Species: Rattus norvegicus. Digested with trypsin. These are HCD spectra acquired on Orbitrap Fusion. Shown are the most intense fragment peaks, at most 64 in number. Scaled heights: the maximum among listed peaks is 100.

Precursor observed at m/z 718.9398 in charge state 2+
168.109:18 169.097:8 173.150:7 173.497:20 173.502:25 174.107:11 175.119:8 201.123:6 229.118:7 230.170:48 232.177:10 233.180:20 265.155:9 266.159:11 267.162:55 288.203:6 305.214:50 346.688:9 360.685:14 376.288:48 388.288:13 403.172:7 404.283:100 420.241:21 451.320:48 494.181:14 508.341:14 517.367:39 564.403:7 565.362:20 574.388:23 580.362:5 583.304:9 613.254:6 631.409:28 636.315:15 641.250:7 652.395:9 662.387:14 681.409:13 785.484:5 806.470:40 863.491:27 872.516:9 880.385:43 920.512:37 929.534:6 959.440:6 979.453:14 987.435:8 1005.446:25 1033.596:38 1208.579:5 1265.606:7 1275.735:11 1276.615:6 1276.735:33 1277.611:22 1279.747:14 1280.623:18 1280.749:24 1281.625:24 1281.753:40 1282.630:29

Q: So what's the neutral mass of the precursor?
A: From (m/z − 1.00728) × 2 we get 1435.865 Da.

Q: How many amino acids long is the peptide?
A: Its length is 10 residues.

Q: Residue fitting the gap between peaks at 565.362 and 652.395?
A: Difference 87.033, in line with serine (S) (residue mass 87.032).

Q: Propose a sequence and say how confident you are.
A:
1) [+304.2071]-VLGGPGSGGK[+304.2071], 99%

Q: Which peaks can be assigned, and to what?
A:
305.214: intact tag
376.288: a1
404.283: b1
451.320: y1
508.341: y2
517.367: b2
565.362: y3
574.388: b3
631.409: b4
652.395: y4
785.484: b6
806.470: y6
863.491: y7
872.516: b7
920.512: y8
929.534: b8
1033.596: y9

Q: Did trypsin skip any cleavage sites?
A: None present.

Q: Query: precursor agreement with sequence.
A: Since the calculated m/z is 718.9395, the error works out to +0.4 ppm.

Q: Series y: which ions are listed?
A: y1, y2, y3, y4, y6, y7, y8 and y9.

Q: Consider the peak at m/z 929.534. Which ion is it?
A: Assignment for m/z 929.534: b8, i.e. the first 8 residues (VLGGPGSG), charge 1+.